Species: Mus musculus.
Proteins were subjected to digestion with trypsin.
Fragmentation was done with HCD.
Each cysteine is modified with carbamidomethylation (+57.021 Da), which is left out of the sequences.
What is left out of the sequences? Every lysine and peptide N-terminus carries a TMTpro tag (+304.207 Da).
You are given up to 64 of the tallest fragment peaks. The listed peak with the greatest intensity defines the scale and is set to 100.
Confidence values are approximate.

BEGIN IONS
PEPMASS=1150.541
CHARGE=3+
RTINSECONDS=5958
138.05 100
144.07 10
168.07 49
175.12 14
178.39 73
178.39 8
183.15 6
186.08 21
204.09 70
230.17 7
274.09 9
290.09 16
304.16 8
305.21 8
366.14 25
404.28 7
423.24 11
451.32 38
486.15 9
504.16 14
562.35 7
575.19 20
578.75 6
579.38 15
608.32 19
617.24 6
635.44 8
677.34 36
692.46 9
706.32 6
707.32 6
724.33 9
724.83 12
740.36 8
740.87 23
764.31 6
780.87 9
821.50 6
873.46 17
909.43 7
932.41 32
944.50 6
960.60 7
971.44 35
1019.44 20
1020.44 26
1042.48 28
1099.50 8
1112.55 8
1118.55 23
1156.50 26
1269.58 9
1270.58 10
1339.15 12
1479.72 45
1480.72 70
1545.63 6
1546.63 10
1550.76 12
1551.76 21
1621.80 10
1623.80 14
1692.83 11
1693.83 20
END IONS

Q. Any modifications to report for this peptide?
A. Reportable modification: yes; phosphorylation on S4.

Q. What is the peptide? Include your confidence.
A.
  STDS(+79.97)PVAGSEDDLVAAAPLLHSPEWSEER (almost certain, 99%)

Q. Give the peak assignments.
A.
ion	m/z
y1	175.12
y2	304.16
y5	706.32
y7	932.41
y8	1019.44
y9	1156.50
y9^2	578.75
y10	1269.58
y12	1479.72
y12^2	740.36
y13	1550.76
y14	1621.80
y15	1692.83
b3	608.32
b6	971.44
b7	1042.48
b8	1099.50
b12	1545.63
b4-H3PO4	677.34
b6-H3PO4	873.46
b7-H3PO4	944.50
intact tag	305.21
y8 isotope	1020.44
y10 isotope	1270.58
y12 isotope	1480.72
b12 isotope	1546.63
y13 isotope	1551.76
y15 isotope	1693.83

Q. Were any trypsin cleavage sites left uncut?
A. The peptide contains none.

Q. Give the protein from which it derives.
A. Protein bicaudal C homolog 1 (Bicc1, Q99MQ1), residues 24 to 52.

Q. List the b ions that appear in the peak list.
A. b3, b6, b7, b8 and b12.